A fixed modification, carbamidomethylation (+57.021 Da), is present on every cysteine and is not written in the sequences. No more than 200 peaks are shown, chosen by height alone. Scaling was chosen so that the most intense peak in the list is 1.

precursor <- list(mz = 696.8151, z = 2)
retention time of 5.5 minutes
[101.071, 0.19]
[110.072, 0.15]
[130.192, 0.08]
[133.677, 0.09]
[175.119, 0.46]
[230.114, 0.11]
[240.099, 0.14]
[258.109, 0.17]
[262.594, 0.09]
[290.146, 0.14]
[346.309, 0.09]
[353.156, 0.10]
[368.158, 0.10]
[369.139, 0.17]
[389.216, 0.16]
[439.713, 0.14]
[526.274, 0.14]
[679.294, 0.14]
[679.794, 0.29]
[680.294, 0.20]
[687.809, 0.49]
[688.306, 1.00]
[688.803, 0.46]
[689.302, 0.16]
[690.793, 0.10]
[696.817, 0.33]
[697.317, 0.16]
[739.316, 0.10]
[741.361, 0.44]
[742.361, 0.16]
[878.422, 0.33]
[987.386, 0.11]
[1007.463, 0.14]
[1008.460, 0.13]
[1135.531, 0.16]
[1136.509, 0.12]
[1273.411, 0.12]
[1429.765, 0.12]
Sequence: QEQEHSQHVDR (high)
PTMs: none
Molecular formula: C55H85N21O22
Error: -1.5 ppm
Share of listed intensity explained: 80%
Cleavages seen: 8 of 10
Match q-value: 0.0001
Observed mass: 1391.616 Da
Residues whose order the peaks leave open: Q1-E2, S6-Q7
Interpreted peaks: 688.306 -> precursor-17(2+); 687.809 -> precursor-18(2+); 175.119 -> y1; 688.803 -> precursor-17(2+) 13C; 741.361 -> y6; 696.817 -> precursor(2+); 878.422 -> y7; 101.071 -> a1; 369.139 -> b3-17; 258.109 -> b2; 697.317 -> precursor(2+) 13C; 389.216 -> y3; 742.361 -> y6 13C; 1135.531 -> y9; 689.302 -> precursor-17(2+) 13C2; 110.072 -> Imm-H; 526.274 -> y4; 1007.463 -> y8; 290.146 -> y2; 240.099 -> b2-18; 439.713 -> y7(2+); 1008.460 -> y8 13C; 987.386 -> b8-17; 230.114 -> a2; 368.158 -> b3-18; 353.156 -> int. HSQ

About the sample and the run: Digestion: trypsin. Fragmentation = HCD.